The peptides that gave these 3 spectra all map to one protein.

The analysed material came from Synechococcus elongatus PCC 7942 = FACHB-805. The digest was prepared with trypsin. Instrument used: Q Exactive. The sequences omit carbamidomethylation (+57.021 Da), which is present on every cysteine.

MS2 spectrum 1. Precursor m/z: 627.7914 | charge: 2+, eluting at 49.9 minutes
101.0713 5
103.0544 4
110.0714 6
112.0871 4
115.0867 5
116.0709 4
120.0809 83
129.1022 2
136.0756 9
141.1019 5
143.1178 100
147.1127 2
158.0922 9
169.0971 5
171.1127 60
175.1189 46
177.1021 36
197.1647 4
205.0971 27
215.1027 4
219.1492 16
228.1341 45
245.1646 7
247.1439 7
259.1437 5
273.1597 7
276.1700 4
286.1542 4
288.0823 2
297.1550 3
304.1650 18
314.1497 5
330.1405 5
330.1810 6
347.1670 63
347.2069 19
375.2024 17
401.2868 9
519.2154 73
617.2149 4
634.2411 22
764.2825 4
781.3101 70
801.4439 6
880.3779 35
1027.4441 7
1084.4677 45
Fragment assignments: y1 +R (175.1189), y3 +GD (347.1670), y5 +GD (519.2154), y6 +D (634.2411), y7 +F (781.3101), y8 +V (880.3779), y9 +F (1027.4441), y10 +G (1084.4677), b2 +AV (171.1127), b3 +G (228.1341), b4 +F (375.2024), y1-17 (158.0922), y3-17 (330.1405), y6-17 (617.2149), y7-17 (764.2825), a2 (143.1178), a4 (347.2069), int. GF-28 (177.1021), int. GF (205.0971), int. FV-28 (219.1492), int. FV (247.1439), int. DGD (288.0823), int. VGF (304.1650), immonium R-17 (112.0871), immonium F (120.0809)
Sequences that fit:
* AVGFVFDGDGDR (prob. 99%)

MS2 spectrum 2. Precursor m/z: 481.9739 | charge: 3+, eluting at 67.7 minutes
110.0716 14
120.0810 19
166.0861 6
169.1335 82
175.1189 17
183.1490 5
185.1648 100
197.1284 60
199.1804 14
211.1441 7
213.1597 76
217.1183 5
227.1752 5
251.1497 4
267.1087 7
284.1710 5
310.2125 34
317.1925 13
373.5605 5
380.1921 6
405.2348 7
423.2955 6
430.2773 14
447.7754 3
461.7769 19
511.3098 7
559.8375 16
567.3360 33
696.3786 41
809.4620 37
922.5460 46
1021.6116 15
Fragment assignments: y1 +R (175.1189), y3 +AA (317.1925), y4 +L (430.2773), y5 +H (567.3360), y5^2+ (284.1710), y6 +E (696.3786), y7 +I (809.4620), y7^2+ (405.2348), y8 +L (922.5460), y8^2+ (461.7769), y9 +V (1021.6116), y9^2+ (511.3098), y10^2+ +P (559.8375), y10^3+ (373.5605), b2 +VL (213.1597), b4 +IP (423.2955), a2 (185.1648), int. PV-28 (169.1335), int. IP-28 (183.1490), int. PV (197.1284), int. LI-28 (199.1804), int. IP (211.1441), int. LI (227.1752), int. HL (251.1497), int. EH (267.1087), int. IPV (310.2125), int. IEH (380.1921), immonium H (110.0716)
Sequences that fit:
* VLIPVLIEHLAAR (prob. 99%)

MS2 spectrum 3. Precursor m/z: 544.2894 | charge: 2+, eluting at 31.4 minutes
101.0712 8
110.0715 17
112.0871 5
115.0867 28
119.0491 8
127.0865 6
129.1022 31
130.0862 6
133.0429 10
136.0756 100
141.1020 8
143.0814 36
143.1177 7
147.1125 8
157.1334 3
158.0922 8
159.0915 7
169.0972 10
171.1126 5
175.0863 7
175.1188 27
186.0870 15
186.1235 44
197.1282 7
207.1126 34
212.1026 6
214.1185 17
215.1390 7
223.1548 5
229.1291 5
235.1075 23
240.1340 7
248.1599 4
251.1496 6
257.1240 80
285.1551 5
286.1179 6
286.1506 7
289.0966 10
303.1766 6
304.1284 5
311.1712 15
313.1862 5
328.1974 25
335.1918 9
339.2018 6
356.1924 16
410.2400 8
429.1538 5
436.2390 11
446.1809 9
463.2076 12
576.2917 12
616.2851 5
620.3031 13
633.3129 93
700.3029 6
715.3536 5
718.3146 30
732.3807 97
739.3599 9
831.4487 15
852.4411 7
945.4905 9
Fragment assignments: y1 +R (175.1188), y2 +Q (303.1766), y3 +C (463.2076), y4 +L (576.2917), y5 +G (633.3129), y6 +V (732.3807), y7 +V (831.4487), y8 +N (945.4905), b2 +AA (143.0814), b3 +N (257.1240), b4 +V (356.1924), y1-17 (158.0922), y2-17 (286.1506), y3-17 (446.1809), y5-17 (616.2851), y6-17 (715.3536), a2 (115.0867), a3 (229.1291), a4 (328.1974), int. GL-28 (143.1177), int. GL (171.1126), int. AN (186.0870), int. NV-28 (186.1235), int. NV (214.1185), int. ANV (285.1551), int. CQ (289.0966), int. NVV (313.1862), immonium Q (101.0712), immonium R-17 (112.0871), immonium C(cam) (133.0429)
Sequences that fit:
* AANVVGLCQR (prob. 99%)

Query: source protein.
Phosphoglucomutase (Synpcc7942_1268, Q31NS1).

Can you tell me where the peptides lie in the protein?
AANVVGLCQR (235-244), AVGFVFDGDGDR (254-265), VLIPVLIEHLAAR (280-292).

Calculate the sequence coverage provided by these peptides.
Coverage: 35 of 484 residues, 7%.